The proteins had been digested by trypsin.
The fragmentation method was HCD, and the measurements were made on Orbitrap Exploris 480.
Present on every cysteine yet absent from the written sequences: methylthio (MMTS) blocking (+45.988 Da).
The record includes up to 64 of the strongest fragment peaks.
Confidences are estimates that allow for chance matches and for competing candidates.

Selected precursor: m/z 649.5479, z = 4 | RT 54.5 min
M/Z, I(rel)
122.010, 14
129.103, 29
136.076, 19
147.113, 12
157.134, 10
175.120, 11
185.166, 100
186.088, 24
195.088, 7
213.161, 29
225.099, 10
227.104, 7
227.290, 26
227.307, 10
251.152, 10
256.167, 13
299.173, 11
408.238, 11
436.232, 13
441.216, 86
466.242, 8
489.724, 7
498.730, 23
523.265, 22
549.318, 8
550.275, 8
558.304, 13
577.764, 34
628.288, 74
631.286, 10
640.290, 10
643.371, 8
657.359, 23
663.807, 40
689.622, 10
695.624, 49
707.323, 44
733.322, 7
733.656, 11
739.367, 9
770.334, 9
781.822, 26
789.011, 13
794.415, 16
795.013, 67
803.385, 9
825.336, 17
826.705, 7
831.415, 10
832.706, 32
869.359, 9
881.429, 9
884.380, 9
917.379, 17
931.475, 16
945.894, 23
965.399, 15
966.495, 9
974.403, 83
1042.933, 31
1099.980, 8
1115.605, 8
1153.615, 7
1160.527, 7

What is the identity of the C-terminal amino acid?
Arginine (R)

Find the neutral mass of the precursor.
A neutral mass of 2594.162 Da follows from (m/z − 1.00728) × 4.

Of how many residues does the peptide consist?
Its length is 25 residues.

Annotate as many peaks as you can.
175.120 y_1 | 523.265 y_4 | 881.429 y_7 | 441.216 y_7(2+) | 498.730 y_8(2+) | 577.764 y_10(2+) | 628.288 y_11(2+) | 663.807 y_12(2+) | 707.323 y_13(2+) | 781.822 y_14(2+) | 825.336 y_15(2+) | 917.379 y_17(2+) | 945.894 y_18(2+) | 974.403 y_19(2+) | 1042.933 y_20(2+) | 695.624 y_20(3+) | 733.322 y_21(3+) | 795.013 y_23(3+) | 832.706 y_24(3+) | 213.161 b_2 | 489.724 y_8-H2O(2+) | 965.399 y_19-H2O(2+) | 185.166 a_2 | 186.088 int(GQ) | 195.088 int(HG) | 251.152 int(LH) | 299.173 int(LGQ) | 436.232 int(GQLH) | 136.076 imm(Y) | 733.656 y_21(3+) 13C

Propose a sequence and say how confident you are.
{"VLGQLHGGPSSCSATGTN(deam)RSDQYGR": 0.99}

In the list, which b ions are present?
b2.